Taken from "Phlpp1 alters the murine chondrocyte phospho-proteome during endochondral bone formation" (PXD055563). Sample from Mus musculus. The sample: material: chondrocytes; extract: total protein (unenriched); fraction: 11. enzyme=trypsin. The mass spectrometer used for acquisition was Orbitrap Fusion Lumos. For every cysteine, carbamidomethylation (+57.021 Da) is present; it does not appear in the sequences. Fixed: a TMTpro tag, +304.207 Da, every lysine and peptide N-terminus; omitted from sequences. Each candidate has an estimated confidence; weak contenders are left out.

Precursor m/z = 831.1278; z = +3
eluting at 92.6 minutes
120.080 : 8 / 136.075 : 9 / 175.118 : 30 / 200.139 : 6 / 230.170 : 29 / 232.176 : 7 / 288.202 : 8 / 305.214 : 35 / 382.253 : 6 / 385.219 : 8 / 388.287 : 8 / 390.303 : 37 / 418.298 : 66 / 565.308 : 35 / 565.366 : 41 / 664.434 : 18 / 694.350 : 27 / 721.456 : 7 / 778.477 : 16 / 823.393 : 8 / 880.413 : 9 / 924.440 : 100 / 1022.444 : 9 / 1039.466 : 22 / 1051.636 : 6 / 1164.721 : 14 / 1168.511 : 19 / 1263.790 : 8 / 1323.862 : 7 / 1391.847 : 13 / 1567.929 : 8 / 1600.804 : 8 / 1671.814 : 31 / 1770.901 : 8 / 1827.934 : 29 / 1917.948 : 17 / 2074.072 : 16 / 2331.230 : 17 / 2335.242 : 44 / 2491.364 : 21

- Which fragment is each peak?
  y1 = 175.12, y2 = 288.20, y4 = 565.31, y5 = 694.35, y6 = 823.39, y7 = 924.44, y8 = 1039.47, y9 = 1168.51, y10 = 1600.80, y12 = 1770.90, y13 = 1827.93, y15 = 2074.07, b1 = 418.30, b2 = 565.37, b3 = 664.43, b4 = 721.46, b5 = 778.48, b7 = 1323.86, b9 = 1567.93, y3-NH3 = 385.22, y8-NH3 = 1022.44, a1 = 390.30, precursor = 2491.36, imm(F) = 120.08, imm(Y) = 136.08, cleaved tag = 305.21

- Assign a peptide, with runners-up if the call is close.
  IFVGGIKEDTEEYNLR
Probability: 0.99

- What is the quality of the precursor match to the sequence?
  The computed m/z is 831.1278; the error is therefore 0.0 ppm.

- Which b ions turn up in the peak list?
  b1, b2, b3, b4, b5, b7 and b9.